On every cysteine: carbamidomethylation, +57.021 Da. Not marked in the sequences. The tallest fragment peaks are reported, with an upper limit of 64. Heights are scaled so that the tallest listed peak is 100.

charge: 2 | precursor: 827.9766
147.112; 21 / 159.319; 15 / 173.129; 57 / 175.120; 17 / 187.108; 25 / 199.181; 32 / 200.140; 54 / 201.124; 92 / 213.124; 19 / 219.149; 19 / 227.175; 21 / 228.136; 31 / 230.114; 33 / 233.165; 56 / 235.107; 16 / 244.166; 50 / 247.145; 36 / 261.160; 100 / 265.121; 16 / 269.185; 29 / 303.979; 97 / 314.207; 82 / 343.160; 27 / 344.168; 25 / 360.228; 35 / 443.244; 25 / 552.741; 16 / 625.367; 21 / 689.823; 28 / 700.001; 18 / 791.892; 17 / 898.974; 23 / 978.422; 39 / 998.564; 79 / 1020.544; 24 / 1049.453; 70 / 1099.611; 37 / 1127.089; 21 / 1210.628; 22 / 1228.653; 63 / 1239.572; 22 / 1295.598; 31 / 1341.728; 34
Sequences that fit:
- SLLIETPYIHDILK: 99%
Modifications: none | Molecular formula: C78H127N17O22 | Calculated mass: 1653.9342 Da | Precursor error: +2.7 ppm | Bonds covered: 7 of 13 | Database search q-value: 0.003 | Source protein: UDP-glucose ceramide glucosyltransferase-like 1 (uggt1, A0A8M9QEQ5) | Residues: 420-433 | Organism: Danio rerio | Residues the ladder does not order: S1-L2, P7-I9, H10-L13
Fragment matches:
| m/z | ion |
|---|---|
| 147.112 | y1 |
| 625.367 | y5 |
| 998.564 | y8 |
| 1099.611 | y9 |
| 1228.653 | y10 |
| 1341.728 | y11 |
| 201.124 | b2 |
| 314.207 | b3 |
| 173.129 | a2 |

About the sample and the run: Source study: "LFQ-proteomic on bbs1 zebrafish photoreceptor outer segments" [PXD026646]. Species: Danio rerio. Conditions of this sample: material: photoreceptor outer segments (retina); genotype: bbs1 knockout; time: adult, 5 months; extract: sucrose gradient enriched outer segments. Digestion: trypsin. These are HCD spectra acquired on Q Exactive HF.